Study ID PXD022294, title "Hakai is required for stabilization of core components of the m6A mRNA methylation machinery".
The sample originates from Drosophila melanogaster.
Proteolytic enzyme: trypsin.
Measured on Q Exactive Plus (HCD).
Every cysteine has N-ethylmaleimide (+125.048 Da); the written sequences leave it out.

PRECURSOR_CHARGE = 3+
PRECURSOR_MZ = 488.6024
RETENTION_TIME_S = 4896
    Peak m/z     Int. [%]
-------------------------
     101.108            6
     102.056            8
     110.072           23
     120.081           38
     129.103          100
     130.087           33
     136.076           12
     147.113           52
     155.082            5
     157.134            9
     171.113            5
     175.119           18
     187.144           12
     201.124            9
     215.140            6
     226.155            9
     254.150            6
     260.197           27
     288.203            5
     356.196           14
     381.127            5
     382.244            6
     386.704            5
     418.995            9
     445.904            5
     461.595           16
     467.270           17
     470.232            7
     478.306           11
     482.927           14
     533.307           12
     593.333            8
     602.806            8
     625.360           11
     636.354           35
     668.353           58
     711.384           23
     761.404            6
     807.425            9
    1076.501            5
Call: KPGVKM[+15.9949]DVDFAIK
Confidence in the match: 99%
Molecular formula: C66H110N16O19S; Monoisotopic mass: 1462.7854 Da; Precursor error: -0.0 ppm; Matched intensity: 68%; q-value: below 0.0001; Protein match: Glucosidase II subunit alpha (GCS2alpha, Q7KMM4); Protein positions: 908-920; Organism: Drosophila melanogaster; Observed mass: 1462.785 Da
Assignments:
y(1)-H2O 129.103
y(12)(2+) 668.353
y(1) 147.113
imm. F 120.081
y(12)-CH4SO(2+) 636.354
y(1)-NH3 130.087
y(2) 260.197
parent-CH4SO(3+) 467.270
parent-NH3(3+) 482.927
y(4) 478.306
b(2) 226.155
y(7) 807.425
y(5) 593.333
b(11)(2+) 602.806
b(4) 382.244
int(PGV) 254.150
a(1) 101.108
b(7)(2+) 386.704
y(12)(3+) 445.904
int(PG) 155.082